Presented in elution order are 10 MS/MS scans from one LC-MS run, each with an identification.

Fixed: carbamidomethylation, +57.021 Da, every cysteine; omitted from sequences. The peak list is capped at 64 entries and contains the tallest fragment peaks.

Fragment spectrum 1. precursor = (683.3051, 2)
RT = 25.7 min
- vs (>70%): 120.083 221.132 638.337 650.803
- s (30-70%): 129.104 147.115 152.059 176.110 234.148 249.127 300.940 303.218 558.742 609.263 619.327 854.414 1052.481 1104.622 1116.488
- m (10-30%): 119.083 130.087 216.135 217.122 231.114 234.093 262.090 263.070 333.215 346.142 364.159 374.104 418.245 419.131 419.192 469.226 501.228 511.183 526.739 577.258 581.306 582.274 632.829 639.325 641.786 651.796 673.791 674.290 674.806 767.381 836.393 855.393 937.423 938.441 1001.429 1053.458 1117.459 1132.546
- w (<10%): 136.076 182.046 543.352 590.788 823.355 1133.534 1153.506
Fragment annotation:
y1 +K 147.115
y2 +R 303.218
y3 +D 418.245
y4 +Y 581.306
y5 +G 638.337
y6 +E 767.381
y7 +S 854.414
y8 +M(ox) 1001.429
y8++ 501.228
y9 +D 1116.488
y9++ 558.742
y10++ +T 609.263
b2 +FT 249.127
b3 +D 364.159
b4 +M(ox) 511.183
y1-H2O 129.104
y1-NH3 130.087
y7-H2O 836.393
y7-NH3++ 419.192
y8-CH4SO++ 469.226
y9-CH4SO 1052.481
y9-CH4SO++ 526.739
b2-H2O 231.114
b3-H2O 346.142
a2 221.132
prec-CH4SO++ 650.803
prec-H2O++ 673.791
prec-NH3++ 674.290
imm(F) 120.083
imm(Y) 136.076
Match: FTDM(ox)SEGYDRK with an M+1 precursor (very high)
Monoisotopic mass: 1363.5714 Da | Measured neutral mass: 1364.596 Da (M+1 peak)

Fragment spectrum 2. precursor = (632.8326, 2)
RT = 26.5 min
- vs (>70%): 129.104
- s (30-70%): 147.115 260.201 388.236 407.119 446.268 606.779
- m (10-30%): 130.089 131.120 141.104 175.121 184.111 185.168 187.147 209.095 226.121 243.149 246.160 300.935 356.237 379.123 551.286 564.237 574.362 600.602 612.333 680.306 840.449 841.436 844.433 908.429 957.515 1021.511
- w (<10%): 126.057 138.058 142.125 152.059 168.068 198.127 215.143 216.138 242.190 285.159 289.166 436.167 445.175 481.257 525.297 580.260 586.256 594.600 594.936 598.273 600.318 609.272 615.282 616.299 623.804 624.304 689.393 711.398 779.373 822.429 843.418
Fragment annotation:
y1 +R 175.121
y2 +A 246.160
y5 +M(ox)TD 609.272
y6 +A 680.306
y7 +V 779.373
y8 +E 908.429
y9 +I 1021.511
b2 +NK 243.149
b3 +I 356.237
y8-CH4SO 844.433
y9-CH4SO 957.515
b2-NH3 226.121
Match: NKIEVAM(ox)TDAR with an M+1 precursor (very high)
Monoisotopic mass: 1262.6289 Da | Measured neutral mass: 1263.651 Da (M+1 peak)

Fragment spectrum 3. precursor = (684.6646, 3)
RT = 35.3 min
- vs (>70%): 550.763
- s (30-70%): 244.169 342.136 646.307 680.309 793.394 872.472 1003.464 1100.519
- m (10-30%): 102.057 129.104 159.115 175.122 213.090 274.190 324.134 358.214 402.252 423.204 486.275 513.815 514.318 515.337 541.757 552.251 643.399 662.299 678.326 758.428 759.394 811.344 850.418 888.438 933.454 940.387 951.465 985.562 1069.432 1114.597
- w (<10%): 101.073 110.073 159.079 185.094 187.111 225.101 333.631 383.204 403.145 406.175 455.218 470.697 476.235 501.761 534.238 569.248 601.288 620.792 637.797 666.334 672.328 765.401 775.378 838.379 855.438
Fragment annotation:
y2 +PK 244.169
y3 +N 358.214
y4 +Q 486.275
y5 +C 646.307
y6 +I 759.394
y7 +E 888.438
y8 +D 1003.464
y9 +P 1100.519
y9++ 550.763
y10++ +T 601.288
b3 +EGH 324.134
b4 +V 423.204
b5 +E 552.251
b6 +Q 680.309
b7 +I 793.394
b8 +G 850.418
b9 +T 951.465
b9++ 476.235
y1-H2O 129.104
y9-H2O++ 541.757
y11-H2O++ 620.792
b5-H2O 534.238
b6-H2O 662.299
b7-H2O 775.378
b9-H2O 933.454
b12-H2O++ 637.797
b15-H2O++ 838.379
a1 102.057
a2 159.079
a7 765.401
prec-H2O+++ 678.326
int(PD-CO) 185.094
int(PD) 213.090
int(PDE) 342.136
int(CQN) 403.145
int(PDEI) 455.218
imm(Q) 101.073
imm(H) 110.073
Match: EGHVEQIGTPDEICQNPK with an M+1 precursor (very high)
Monoisotopic mass: 2049.9426 Da | Measured neutral mass: 2050.972 Da (M+1 peak)

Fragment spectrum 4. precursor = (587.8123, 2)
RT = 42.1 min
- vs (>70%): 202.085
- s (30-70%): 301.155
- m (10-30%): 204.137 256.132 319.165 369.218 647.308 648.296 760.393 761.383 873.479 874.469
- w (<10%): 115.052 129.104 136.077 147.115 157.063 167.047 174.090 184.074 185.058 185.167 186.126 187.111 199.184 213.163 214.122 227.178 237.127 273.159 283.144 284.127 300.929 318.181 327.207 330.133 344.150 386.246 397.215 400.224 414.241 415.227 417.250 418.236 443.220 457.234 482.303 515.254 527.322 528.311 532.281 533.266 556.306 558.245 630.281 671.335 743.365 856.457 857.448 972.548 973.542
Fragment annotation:
y1 +K 147.115
y2 +G 204.137
y3 +N(deam) 319.165
y4 +V 418.236
y5 +D 533.266
y6 +D 648.296
y7 +L 761.383
y8 +L 874.469
y9 +V 973.542
b2 +SN 202.085
b3 +V 301.155
b4 +L 414.241
b5 +L 527.322
b8 +DDV 856.457
y1-H2O 129.104
y2-H2O 186.126
y2-NH3 187.111
y4-H2O 400.224
y5-H2O 515.254
y6-H2O 630.281
y7-H2O 743.365
y8-NH3 857.448
b2-H2O 184.074
b2-NH3 185.058
b3-H2O 283.144
b3-NH3 284.127
b4-NH3 397.215
a2 174.090
a3 273.159
a4 386.246
int(VL-CO) 185.167
int(LL-CO) 199.184
int(VL) 213.163
int(NV) 214.122
int(LL) 227.178
int(NVL) 327.207
int(DDV) 330.133
int(LDD) 344.150
int(LDDV) 443.220
int(LLDD) 457.234
Match: SNVLLDDVN(deam)GK (high)
Monoisotopic mass: 1173.5877 Da | Measured neutral mass: 1173.610 Da

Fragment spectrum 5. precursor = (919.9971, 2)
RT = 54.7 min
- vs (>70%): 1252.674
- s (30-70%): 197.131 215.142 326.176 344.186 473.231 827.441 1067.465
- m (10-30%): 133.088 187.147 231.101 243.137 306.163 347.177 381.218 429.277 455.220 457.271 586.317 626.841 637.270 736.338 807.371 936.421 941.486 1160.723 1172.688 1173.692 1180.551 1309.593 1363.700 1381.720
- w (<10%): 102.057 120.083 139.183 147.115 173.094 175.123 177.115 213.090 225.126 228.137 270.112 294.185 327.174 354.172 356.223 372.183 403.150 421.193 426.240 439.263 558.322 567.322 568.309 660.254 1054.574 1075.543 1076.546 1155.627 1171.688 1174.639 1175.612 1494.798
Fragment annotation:
y1 +K 147.115
y2 +F 294.185
y3 +S 381.218
y5 +SV 567.322
y7 +PY 827.441
y8 +N 941.486
y9 +L 1054.574
y10 +T 1155.627
y11 +P 1252.674
y11++ 626.841
y12 +E 1381.720
y13 +I 1494.798
b2 +IT 215.142
b3 +E 344.186
b4 +I 457.271
b5 +E 586.317
y12-H2O 1363.700
b2-H2O 197.131
b3-H2O 326.176
b4-H2O 439.263
b5-H2O 568.309
a2 187.147
a4 429.277
a5 558.322
int(TE-H2O) 213.090
int(EI-H2O) 225.126
int(LN) 228.137
int(TE) 231.101
int(EI) 243.137
int(EIE-H2O) 354.172
int(EIE) 372.183
int(PTLN) 426.240
int(TEIE) 473.231
imm(E) 102.057
imm(F) 120.083
Match: ITEIEPTLNPYSVSFK with an M+1 precursor (very high)
Monoisotopic mass: 1836.9509 Da | Measured neutral mass: 1837.980 Da (M+1 peak)

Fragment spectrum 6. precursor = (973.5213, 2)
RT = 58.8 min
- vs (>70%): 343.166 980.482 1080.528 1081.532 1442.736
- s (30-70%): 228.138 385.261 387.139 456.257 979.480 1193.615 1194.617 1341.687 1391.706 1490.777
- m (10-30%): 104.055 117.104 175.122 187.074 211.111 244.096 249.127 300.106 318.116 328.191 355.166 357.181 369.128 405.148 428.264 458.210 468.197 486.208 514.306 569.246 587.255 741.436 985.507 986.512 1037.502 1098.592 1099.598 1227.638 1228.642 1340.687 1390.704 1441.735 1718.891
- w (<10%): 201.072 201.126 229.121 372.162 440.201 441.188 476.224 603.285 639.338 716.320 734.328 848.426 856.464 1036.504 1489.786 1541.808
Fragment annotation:
y1 +R 175.122
y3 +PL 385.261
y4 +E 514.306
y6 +QV 741.436
y7 +D 856.464
y8 +E 985.507
y9 +L 1098.592
y10 +E 1227.638
y11 +Y 1390.704
y12 +V 1489.786
b2 +VQ 228.138
b3 +D 343.166
b4 +I 456.257
b2-NH3 211.111
int(DIV) 328.191
int(QDI) 357.181
y8 isotope 986.512
y9 isotope 1099.598
y10 isotope 1228.642
y11 isotope 1391.706
y12 isotope 1490.777
Match: VQDIVYELEDQVEPLR with an M+1 precursor (very high)
Monoisotopic mass: 1943.9840 Da | Measured neutral mass: 1945.028 Da (M+1 peak)

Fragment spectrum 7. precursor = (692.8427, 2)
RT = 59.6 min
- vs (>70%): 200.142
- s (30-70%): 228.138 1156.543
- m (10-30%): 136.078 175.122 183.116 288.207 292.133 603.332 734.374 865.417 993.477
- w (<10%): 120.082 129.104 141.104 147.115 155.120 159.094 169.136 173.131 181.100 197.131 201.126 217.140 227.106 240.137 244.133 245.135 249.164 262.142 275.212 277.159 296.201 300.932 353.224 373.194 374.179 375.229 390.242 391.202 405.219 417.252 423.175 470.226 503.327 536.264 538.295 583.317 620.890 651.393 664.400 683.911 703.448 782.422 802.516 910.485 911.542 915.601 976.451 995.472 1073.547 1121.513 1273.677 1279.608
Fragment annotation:
y1 +R 175.122
y2 +I 288.207
y3 +E 417.252
y4 +W 603.332
y5 +M 734.374
y6 +M 865.417
y7 +Q 993.477
y8 +Y 1156.543
b2 +NI 228.138
b3 +Y 391.202
y7-NH3 976.451
b3-H2O 373.194
b3-NH3 374.179
a2 200.142
int(IY-CO) 249.164
int(IY) 277.159
int(YQ) 292.133
int(IYQ) 405.219
int(YQM) 423.175
int(IYQM) 536.264
imm(Y) 136.078
imm(W) 159.094
Match: NIYQMMWEIR with an M+1 precursor (very high)
Monoisotopic mass: 1382.6475 Da | Measured neutral mass: 1383.671 Da (M+1 peak)

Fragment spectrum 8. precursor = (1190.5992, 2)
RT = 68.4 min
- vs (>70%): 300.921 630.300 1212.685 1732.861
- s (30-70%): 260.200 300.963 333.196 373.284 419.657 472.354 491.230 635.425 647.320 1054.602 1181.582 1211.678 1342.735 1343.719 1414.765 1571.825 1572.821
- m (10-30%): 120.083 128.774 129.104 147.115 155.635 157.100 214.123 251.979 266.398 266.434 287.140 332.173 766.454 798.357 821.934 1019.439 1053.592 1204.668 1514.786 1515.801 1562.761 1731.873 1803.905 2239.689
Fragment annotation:
y1 +K 147.115
y2 +L 260.200
y3 +L 373.284
y4 +V 472.354
y5 +Y 635.425
y6 +M 766.454
y9 +SSL 1053.592
y11 +SA 1211.678
y12 +M 1342.735
y14 +TA 1514.786
y15 +G 1571.825
y16 +C 1731.873
b2 +GV 157.100
b3 +G 214.123
b7 647.320
b7-NH3 630.300
b11-NH3 1019.439
a2 129.104
int(TNA) 287.140
imm(F) 120.083
y9 isotope 1054.602
y11 isotope 1212.685
y14 isotope 1515.801
y15 isotope 1572.821
Match: GVGFTNACGTAMSASSLMYVLLK with an M+2 precursor (very high)
Monoisotopic mass: 2377.1480 Da | Measured neutral mass: 2379.184 Da (M+2 peak)

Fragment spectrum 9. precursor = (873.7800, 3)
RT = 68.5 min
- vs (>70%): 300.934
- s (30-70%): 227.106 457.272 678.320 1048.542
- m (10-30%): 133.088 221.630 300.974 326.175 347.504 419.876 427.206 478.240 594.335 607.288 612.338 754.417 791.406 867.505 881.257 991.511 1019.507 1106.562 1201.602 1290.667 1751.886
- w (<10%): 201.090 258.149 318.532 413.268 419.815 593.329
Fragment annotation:
y4 478.240
y5 +E 607.288
y6 +A 678.320
y7 +I 791.406
y9 +SL 991.511
y10 +G 1048.542
y12 +EI 1290.667
b2 +EA 201.090
b6 612.338
b8 +AA 754.417
b9 +I 867.505
y2-H2O 258.149
b6-H2O 594.335
Match: EAIAQVAAISSGDDEIGSLIAEAMEK with an M+1 precursor (high)
Monoisotopic mass: 2617.2793 Da | Measured neutral mass: 2618.318 Da (M+1 peak)

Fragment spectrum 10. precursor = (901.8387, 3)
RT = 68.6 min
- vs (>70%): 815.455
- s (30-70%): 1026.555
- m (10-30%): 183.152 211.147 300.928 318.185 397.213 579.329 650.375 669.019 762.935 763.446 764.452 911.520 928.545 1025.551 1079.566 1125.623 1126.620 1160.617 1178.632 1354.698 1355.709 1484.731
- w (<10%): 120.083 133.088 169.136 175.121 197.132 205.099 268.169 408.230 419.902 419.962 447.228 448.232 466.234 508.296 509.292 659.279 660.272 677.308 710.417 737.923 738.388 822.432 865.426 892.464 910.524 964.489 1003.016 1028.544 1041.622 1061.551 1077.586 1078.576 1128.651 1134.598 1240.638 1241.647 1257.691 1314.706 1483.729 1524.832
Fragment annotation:
y1 +R 175.121
y7 815.455
y7++ 408.230
y8 +L 928.545
y9 +L 1041.622
y10 +S 1128.651
y11 +E 1257.691
y12 +G 1314.706
y14 +PL 1524.832
y14++ 762.935
b2 +VP 197.132
b8 964.489
b9 +L 1077.586
b10 +T 1178.632
y8-H2O 910.524
y8-NH3 911.520
b10-H2O 1160.617
b15-H2O++ 822.432
a2 169.136
int(PLG) 268.169
int(PLGE) 397.213
Match: VPPHIEYQLTPLGESLLPVIEAMR with an M+1 precursor (high)
Monoisotopic mass: 2701.4513 Da | Measured neutral mass: 2702.494 Da (M+1 peak)

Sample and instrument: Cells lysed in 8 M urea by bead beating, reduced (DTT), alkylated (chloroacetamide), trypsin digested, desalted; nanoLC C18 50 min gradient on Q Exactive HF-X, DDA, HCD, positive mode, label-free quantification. Sample conditions: material: bacterial cells; medium: meat simulation medium; time: exponential growth phase. Digestion enzyme: trypsin. Instrument: Q Exactive HF-X; fragmentation: HCD.